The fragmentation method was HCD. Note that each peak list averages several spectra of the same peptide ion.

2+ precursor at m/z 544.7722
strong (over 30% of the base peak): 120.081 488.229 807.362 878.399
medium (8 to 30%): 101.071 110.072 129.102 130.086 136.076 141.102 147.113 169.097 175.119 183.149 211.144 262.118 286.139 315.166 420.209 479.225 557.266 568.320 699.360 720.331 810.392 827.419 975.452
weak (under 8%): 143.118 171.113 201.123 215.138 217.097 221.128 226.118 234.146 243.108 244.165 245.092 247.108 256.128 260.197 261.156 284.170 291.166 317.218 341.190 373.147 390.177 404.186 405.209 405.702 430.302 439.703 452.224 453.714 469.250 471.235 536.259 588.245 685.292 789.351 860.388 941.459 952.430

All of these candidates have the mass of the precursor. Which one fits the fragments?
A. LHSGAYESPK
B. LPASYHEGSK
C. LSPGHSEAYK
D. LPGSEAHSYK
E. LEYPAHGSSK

It's B: LPASYHEGSK.

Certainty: near certain
Fragment annotation:
* 110.072 = imm(H)
* 129.102 = y1-18
* 130.086 = y1-17
* 136.076 = imm(Y)
* 141.102 = internal-PA-28
* 147.113 = y1
* 169.097 = internal-PA
* 183.149 = a2
* 211.144 = b2
* 234.146 = y2
* 256.128 = internal-PAS
* 291.166 = y3
* 404.186 = y7^2+
* 420.209 = y4
* 439.703 = y8^2+
* 479.225 = y9-18^2+
* 488.229 = y9^2+
* 536.259 = precursor-17^2+
* 557.266 = y5
* 685.292 = internal-PASYHE
* 720.331 = y6
* 789.351 = y7-18
* 807.362 = y7
* 860.388 = y8-18
* 878.399 = y8
* 975.452 = y9